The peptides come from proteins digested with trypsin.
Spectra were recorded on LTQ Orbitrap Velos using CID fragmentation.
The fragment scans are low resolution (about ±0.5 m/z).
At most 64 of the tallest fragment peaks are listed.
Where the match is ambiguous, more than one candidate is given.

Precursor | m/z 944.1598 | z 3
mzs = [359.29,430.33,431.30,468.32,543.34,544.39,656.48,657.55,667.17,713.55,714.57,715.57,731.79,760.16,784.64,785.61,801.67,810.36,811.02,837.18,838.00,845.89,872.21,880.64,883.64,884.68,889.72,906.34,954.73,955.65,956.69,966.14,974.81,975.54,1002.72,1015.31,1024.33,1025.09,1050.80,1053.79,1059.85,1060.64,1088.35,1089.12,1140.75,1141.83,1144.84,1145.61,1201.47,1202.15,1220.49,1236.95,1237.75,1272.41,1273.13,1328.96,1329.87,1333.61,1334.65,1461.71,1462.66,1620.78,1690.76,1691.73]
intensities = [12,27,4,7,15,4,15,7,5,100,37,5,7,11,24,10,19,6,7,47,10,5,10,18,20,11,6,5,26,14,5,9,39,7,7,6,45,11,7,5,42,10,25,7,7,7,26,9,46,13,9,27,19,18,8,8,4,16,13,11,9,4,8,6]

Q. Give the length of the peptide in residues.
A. Length: 24 residues.

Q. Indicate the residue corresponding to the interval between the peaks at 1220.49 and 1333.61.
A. It works out to 113.12, which fits leucine or isoleucine (L/I) (residue mass 113.08).

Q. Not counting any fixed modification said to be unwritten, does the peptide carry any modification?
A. Yes, specifically an iTRAQ 8-plex tag on the N-terminus and carbamidomethylation on C2.

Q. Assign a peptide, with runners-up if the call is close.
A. [+304.2054]-YC[+57.0215]TFNDDIQGTASVAVAGLLAALR
Assignment confidence: confident

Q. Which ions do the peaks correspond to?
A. 359.29 y_3 | 430.33 y_4 | 431.30 y_4 isotope | 468.32 b_1 | 543.34 y_5 | 544.39 y_5 isotope | 656.48 y_6 | 657.55 y_6 isotope | 713.55 y_7 | 714.57 y_7 isotope | 784.64 y_8 | 785.61 y_8 isotope | 837.18 b_12-H2O 2+ | 845.89 b_12 2+ | 880.64 b_13-H2O 2+ | 883.64 y_9 | 884.68 y_9 isotope | 889.72 b_13 2+ | 954.73 y_10 | 955.65 y_10 isotope | 974.81 b_15 2+ | 1024.33 b_16 2+ | 1050.80 b_17-H2O 2+ | 1053.79 y_11 | 1059.85 b_17 2+ | 1088.35 b_18 2+ | 1140.75 y_12 | 1144.84 b_19 2+ | 1201.47 b_20 2+ | 1220.49 b_7 | 1236.95 b_21 2+ | 1272.41 b_22 2+ | 1328.96 b_23 2+ | 1333.61 b_8 | 1334.65 b_8 isotope | 1461.71 b_9 | 1462.66 b_9 isotope | 1690.76 b_12 | 1691.73 b_12 isotope